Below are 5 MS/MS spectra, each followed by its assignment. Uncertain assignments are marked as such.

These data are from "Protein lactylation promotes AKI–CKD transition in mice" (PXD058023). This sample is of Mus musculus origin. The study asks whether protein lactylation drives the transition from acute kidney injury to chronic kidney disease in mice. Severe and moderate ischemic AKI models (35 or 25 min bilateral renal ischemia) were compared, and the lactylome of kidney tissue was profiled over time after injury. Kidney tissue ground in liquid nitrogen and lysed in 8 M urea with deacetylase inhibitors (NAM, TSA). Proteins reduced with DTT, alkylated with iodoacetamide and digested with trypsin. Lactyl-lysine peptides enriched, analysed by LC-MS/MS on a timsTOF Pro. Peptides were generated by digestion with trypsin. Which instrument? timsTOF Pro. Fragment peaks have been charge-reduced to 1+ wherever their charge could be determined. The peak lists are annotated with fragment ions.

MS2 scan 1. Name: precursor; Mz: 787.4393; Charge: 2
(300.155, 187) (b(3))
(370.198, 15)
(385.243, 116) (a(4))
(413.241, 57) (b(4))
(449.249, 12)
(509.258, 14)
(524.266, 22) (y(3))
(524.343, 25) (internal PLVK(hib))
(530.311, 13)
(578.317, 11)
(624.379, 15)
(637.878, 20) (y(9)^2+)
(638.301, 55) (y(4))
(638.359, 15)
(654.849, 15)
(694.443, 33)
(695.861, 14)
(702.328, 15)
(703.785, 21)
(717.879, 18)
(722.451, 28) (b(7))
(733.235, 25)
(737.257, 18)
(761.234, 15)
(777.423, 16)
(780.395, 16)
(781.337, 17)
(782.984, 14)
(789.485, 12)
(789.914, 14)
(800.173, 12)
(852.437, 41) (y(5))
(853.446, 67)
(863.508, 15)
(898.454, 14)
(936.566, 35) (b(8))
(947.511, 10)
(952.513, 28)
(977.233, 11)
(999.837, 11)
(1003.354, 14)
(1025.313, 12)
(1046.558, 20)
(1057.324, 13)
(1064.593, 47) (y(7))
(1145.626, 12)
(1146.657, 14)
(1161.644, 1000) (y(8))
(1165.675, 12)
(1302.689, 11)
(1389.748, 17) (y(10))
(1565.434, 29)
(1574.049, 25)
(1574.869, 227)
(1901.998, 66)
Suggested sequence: ALDIPLVK(hib)NWYR
Assignment confidence: 90%
Modifications: hydroxyisobutyrylation on K8
Backbone bonds with an ion: 7 of 11
Source protein: Pre-mRNA-processing-splicing factor 8 (Prpf8, Q99PV0)

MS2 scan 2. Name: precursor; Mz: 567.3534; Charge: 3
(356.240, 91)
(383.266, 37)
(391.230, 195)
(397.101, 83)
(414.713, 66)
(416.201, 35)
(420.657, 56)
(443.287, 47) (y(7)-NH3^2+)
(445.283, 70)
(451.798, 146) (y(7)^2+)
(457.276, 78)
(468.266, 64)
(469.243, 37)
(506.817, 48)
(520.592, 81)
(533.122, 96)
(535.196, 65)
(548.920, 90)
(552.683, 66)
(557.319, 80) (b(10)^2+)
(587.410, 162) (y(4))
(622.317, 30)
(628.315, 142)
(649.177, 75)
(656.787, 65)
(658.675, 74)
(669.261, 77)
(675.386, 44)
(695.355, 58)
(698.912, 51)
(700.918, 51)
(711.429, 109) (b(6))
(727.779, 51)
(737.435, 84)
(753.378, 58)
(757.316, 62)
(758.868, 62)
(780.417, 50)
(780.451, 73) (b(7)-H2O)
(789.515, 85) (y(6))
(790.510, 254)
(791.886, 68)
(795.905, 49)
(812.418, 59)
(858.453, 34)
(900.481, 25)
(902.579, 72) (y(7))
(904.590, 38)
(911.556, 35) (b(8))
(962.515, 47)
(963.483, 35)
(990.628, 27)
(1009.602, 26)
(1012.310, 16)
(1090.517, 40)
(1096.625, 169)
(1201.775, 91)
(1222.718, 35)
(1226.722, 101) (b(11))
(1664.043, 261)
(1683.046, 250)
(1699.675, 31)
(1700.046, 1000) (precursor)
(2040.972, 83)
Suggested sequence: LHHLPLSLTTLKLK(hib)
Assignment confidence: 25%
Alternative assignments: LHHLPLSLTTLK(hib)LK (confidence 15%)
The site of the modification is ambiguous.

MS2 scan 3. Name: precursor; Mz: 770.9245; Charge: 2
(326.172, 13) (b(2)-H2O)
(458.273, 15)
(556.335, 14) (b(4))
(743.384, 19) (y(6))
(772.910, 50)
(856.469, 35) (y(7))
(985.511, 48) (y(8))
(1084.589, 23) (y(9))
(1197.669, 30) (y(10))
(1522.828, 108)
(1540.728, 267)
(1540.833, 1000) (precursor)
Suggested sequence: EK(hib)LVELLC(cam)HSVK
Assignment confidence: 35%

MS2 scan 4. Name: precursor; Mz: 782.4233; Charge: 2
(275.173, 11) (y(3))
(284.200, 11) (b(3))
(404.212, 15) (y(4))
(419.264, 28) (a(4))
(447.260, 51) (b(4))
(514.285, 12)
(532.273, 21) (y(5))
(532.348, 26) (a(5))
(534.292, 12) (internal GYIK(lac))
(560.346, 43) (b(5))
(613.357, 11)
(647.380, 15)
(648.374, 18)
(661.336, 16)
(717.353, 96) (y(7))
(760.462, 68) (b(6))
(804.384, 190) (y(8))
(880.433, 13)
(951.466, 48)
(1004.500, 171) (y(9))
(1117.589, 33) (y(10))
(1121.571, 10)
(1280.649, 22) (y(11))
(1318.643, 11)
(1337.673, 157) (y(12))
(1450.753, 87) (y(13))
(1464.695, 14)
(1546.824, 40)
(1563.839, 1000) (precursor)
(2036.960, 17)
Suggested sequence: ILGYIK(lac)SGQQEGAK
Assignment confidence: 75%

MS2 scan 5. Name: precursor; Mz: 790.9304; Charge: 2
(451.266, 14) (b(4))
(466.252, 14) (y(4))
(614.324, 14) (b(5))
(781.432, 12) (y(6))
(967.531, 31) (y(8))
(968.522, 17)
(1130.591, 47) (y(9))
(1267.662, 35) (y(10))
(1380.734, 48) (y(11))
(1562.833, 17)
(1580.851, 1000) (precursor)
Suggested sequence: TVIHYSVK(hib)TGHPR
Assignment confidence: 85%
Modifications: hydroxyisobutyrylation on K8
Backbone bonds with an ion: 6 of 12
Source protein: Cysteine sulfinic acid decarboxylase (Csad, Q9DBE0)